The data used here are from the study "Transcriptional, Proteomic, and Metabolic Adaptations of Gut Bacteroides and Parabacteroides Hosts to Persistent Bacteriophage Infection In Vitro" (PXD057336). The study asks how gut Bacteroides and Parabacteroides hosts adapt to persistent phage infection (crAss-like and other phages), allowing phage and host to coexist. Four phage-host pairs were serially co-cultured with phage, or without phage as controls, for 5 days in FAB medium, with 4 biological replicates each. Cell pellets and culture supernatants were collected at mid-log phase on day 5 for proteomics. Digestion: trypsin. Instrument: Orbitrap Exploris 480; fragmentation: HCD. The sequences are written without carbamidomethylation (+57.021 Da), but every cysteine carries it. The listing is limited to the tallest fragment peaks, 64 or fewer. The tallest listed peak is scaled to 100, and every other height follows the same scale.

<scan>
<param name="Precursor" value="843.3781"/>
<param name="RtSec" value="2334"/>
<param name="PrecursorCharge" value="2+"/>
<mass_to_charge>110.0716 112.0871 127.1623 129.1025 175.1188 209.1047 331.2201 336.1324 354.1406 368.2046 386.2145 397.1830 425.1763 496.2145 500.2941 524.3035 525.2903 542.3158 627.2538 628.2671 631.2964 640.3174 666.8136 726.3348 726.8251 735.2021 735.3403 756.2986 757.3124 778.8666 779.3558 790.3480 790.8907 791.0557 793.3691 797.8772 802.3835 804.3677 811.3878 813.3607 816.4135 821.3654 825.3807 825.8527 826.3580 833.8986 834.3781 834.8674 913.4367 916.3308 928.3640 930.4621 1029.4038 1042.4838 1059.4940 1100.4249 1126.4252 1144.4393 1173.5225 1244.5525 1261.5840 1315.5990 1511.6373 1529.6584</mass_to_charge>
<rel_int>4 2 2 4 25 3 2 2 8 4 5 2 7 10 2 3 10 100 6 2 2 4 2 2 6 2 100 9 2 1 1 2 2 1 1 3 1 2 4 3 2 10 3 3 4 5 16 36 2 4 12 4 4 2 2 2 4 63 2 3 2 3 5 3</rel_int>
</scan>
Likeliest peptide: TDHAAMECIDPNRR (confident)
PTMs: only the fixed ones
Molecular formula: C66H108N24O24S2
Calculated mass: 1684.7410 Da
Intensity explained: 84%
Backbone bonds with an ion: 11 of 13
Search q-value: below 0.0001
Source protein: Urocanate hydratase (hutU, A0A414L0K9)
Residues: 457-470
Organism: Bacteroides intestinalis
Observed mass: 1684.742 Da
Stretches of unproven order: T1-D2, P11-N12
Fragment matches: 110.0716 [imm H], 112.0871 [imm R-NH3], 175.1188 [y1], 209.1047 [HA internal], 331.2201 [y2], 336.1324 [b3-H2O], 354.1406 [b3], 368.2046 [PNR internal], 397.1830 [a4], 425.1763 [b4], 496.2145 [b5], 524.3035 [y4-H2O], 525.2903 [y4-NH3], 542.3158 [y4], 627.2538 [b6], 631.2964 [y10 2+], 640.3174 [y5-NH3], 666.8136 [y11 2+], 726.3348 [y12-H2O 2+], 726.8251 [y12-NH3 2+], 735.3403 [y12 2+], 756.2986 [b7], 834.3781 [precursor-H2O 2+], 834.8674 [precursor-NH3 2+], 913.4367 [y7-NH3], 916.3308 [b8], 930.4621 [y7], 1029.4038 [b9], 1042.4838 [y8-NH3], 1059.4940 [y8], 1126.4252 [b10-H2O], 1144.4393 [b10], 1173.5225 [y9-NH3], 1244.5525 [y10-NH3], 1261.5840 [y10], 1315.5990 [y11-NH3], 1511.6373 [b13]